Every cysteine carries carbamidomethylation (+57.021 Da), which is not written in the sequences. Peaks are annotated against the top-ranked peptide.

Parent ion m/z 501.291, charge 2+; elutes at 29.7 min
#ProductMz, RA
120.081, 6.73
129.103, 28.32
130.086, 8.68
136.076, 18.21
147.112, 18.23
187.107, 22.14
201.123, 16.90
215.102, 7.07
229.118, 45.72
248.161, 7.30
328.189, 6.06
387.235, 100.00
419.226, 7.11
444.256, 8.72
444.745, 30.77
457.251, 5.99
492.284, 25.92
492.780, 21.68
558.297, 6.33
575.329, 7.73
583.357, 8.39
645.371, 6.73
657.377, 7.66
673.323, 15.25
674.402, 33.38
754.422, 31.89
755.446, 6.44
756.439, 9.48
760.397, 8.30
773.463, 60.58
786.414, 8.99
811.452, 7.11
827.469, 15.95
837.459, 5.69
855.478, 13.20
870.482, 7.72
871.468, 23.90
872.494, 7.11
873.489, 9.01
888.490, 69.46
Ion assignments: 147.112 = y1 +K; 248.161 = y2 +T; 419.226 = y4 +GN; 575.329 = y5 +R; 674.402 = y6 +V; 773.463 = y7 +V; 387.235 = y7^2; 888.490 = y8 +D; 444.745 = y8^2; 229.118 = b2 +LD; 328.189 = b3 +V; 583.357 = b5 +VR; 754.422 = b7 +GN; 855.478 = b8 +T; 129.103 = y1-H2O; 130.086 = y1-NH3; 558.297 = y5-NH3; 657.377 = y6-NH3; 755.446 = y7-H2O; 756.439 = y7-NH3; 870.482 = y8-H2O; 871.468 = y8-NH3; 837.459 = b8-H2O; 201.123 = a2; 827.469 = a8; 492.284 = parent-H2O^2; 492.780 = parent-NH3^2; 187.107 = internal DV-CO; 215.102 = internal DV
Possible peptides:
* LDVVRGNTK: 0.99
Molecular formula: C42H76N14O14
Species: Homo sapiens
Neutral mass: 1000.567 Da
Order not shown by the fragments: G6-N7

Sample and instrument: The specimen is from Homo sapiens. Note that fragmentation was by HCD.